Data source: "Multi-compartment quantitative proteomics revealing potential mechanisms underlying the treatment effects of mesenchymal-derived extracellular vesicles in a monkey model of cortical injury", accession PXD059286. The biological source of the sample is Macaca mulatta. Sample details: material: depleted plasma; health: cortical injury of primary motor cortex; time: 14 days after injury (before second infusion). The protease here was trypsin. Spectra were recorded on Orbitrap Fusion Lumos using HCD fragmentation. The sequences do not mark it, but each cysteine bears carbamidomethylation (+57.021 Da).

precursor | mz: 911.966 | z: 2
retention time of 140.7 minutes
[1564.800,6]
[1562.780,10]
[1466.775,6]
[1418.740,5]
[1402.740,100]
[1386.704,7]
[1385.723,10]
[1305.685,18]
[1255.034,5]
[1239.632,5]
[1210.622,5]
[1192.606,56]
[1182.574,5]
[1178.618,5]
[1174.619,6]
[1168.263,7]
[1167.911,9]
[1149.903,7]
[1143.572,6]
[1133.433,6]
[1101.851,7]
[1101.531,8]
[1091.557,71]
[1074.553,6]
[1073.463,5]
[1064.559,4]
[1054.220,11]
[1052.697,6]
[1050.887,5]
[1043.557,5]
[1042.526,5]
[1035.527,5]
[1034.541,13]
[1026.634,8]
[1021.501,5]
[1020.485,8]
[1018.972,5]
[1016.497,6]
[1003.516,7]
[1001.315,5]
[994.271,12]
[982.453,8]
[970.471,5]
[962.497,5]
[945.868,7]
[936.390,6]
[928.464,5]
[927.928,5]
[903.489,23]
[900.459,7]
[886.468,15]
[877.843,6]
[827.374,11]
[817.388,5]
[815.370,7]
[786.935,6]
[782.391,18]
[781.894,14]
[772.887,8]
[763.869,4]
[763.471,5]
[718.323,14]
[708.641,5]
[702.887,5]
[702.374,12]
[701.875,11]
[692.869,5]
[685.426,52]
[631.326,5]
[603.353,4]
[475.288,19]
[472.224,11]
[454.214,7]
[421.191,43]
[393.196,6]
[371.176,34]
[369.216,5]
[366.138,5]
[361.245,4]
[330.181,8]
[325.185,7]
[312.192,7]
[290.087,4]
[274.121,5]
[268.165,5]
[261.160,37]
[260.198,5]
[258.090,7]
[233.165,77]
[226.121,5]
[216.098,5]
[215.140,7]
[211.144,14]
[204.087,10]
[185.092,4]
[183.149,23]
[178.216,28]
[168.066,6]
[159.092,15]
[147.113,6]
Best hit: FICPLTGMW(diox)PINTLK
Conf.: strong
Molecular formula: C84H131N19O22S2
Calculated monoisotopic mass: 1821.9157 Da
Bonds covered: 12 of 14
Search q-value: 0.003
What each peak is: [(147.113, "y1"), (260.198, "y2"), (361.245, "y3"), (475.288, "y4"), (685.426, "y6"), (903.489, "y7"), (1034.541, "y8"), (1091.557, "y9"), (1192.606, "y10"), (1305.685, "y11"), (1402.740, "y12"), (701.875, "y12^2"), (1562.780, "y13"), (781.894, "y13^2"), (261.160, "b2"), (421.191, "b3"), (631.326, "b5"), (886.468, "y7-NH3"), (1385.723, "y12-NH3"), (692.869, "y12-H2O^2"), (772.887, "y13-H2O^2"), (233.165, "a2"), (393.196, "a3"), (183.149, "internal PL-CO"), (211.144, "internal PL"), (215.140, "internal LT"), (216.098, "internal NT"), (258.090, "internal CP"), (274.121, "internal IC"), (312.192, "internal PLT"), (325.185, "internal PIN"), (369.216, "internal PLTG"), (371.176, "internal ICP"), (472.224, "internal CPLT"), (718.323, "internal PLTGMW(diox)"), (159.092, "imm. W"), (702.374, "y12^2+i"), (782.391, "y13^2+i")]